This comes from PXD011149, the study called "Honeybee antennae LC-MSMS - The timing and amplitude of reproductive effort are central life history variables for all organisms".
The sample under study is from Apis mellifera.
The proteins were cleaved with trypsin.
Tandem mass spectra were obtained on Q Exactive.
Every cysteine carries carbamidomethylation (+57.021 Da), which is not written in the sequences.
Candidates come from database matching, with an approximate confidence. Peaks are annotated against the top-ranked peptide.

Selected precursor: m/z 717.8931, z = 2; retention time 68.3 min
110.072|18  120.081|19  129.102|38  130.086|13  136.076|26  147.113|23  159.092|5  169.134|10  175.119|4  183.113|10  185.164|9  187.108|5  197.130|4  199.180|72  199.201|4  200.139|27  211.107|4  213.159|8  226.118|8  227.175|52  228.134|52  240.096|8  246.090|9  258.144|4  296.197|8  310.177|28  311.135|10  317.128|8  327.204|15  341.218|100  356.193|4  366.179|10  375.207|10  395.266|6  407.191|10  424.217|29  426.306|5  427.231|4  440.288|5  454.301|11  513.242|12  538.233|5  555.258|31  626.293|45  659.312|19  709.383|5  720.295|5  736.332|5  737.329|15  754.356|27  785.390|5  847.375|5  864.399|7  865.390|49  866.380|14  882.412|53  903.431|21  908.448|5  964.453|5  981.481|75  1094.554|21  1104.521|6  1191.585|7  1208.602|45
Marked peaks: {"129.102": "y(1)-H2O", "130.086": "y(1)-NH3", "136.076": "immonium Y", "147.113": "y(1)", "185.164": "int(LV-CO)", "199.180": "a(2)", "200.139": "int(LN-CO)", "213.159": "int(LV)", "227.175": "b(2)", "228.134": "int(LN)", "246.090": "int(MN)", "310.177": "y(2)", "317.128": "int(AMN)", "327.204": "int(NLV)", "341.218": "b(3)", "356.193": "int(VQQ)", "407.191": "y(3)-NH3", "424.217": "y(3)", "426.306": "a(4)", "427.231": "int(VQQA)", "440.288": "int(LNLV)", "454.301": "b(4)", "538.233": "y(4)-NH3", "555.258": "y(4)", "626.293": "y(5)", "709.383": "precursor-NH3++", "737.329": "y(6)-NH3", "754.356": "y(6)", "865.390": "y(7)-NH3", "882.412": "y(7)", "964.453": "y(8)-NH3", "981.481": "y(8)", "1094.554": "y(9)", "1191.585": "y(10)-NH3", "1208.602": "y(10)"}
Rank 1: ILNLVQQAMNYK
Assignment confidence: 0.99
Competing matches: n/a
Mods: none
Chemical formula: C64H107N17O18S
Monoisotopic mass: 1433.7701 Da
Intensity explained: 79%
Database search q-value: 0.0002
Protein match: NHP2-like protein 1 (102655272, A0A7M7GU88)
Taxon: Apis mellifera
Neutral mass: 1433.772 Da
Residues the ladder does not order: none